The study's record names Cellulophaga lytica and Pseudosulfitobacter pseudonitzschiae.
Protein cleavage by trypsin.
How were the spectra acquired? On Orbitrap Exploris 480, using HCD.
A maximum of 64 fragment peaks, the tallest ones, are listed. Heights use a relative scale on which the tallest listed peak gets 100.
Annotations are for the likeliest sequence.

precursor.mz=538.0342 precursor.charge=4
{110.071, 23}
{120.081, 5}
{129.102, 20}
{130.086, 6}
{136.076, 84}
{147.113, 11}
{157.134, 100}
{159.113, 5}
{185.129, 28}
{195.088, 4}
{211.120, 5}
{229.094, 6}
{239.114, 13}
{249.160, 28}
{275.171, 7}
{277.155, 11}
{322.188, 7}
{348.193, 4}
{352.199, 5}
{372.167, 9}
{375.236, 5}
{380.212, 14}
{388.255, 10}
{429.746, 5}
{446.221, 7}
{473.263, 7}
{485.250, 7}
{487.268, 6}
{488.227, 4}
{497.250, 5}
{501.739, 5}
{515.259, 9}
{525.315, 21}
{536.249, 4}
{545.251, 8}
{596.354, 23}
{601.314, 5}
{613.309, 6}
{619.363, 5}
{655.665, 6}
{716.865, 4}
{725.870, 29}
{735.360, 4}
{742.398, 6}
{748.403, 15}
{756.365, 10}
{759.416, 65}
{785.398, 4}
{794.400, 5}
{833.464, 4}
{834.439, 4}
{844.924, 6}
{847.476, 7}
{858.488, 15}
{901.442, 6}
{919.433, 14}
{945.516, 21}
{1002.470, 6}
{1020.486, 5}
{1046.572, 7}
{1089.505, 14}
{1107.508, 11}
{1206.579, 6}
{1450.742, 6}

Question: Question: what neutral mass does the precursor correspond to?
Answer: Taking the proton mass 1.00728 off the m/z and then multiplying by 4 gives 2148.108 Da.

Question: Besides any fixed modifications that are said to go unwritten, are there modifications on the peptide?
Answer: No, there is none to report.

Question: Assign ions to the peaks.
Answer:
y1: 147.113
y2: 275.171
y3: 388.255
y4: 525.315
y5: 596.354
y6: 759.416
y6(2+): 380.212
y7: 858.488
y7(2+): 429.746
y8: 945.516
y8(2+): 473.263
y9: 1046.572
y13: 1450.742
y13(2+): 725.870
y14(2+): 794.400
y15(2+): 844.924
y16(3+): 601.314
y17(3+): 655.665
b2: 185.129
b3: 348.193
y1-18: 129.102
y1-17: 130.086
y13-18(2+): 716.865
y14-18(2+): 785.398
a2: 157.134
TH-28 internal: 211.120
TH internal: 239.114
LY-28 internal: 249.160
LY internal: 277.155
AHL internal: 322.188
ITH internal: 352.199
YAH internal: 372.167
YAHL internal: 485.250
YITH internal: 515.259
imm(H): 110.071
imm(Y): 136.076

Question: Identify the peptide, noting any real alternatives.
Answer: ALYITHPSGYTSVYAHLQK
Confidence in the match: very strong
Not ruled out: nothing close

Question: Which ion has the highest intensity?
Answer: The annotation at m/z 157.134 is a2, which stands for the first 2 residues (AL), charge 1+, minus CO.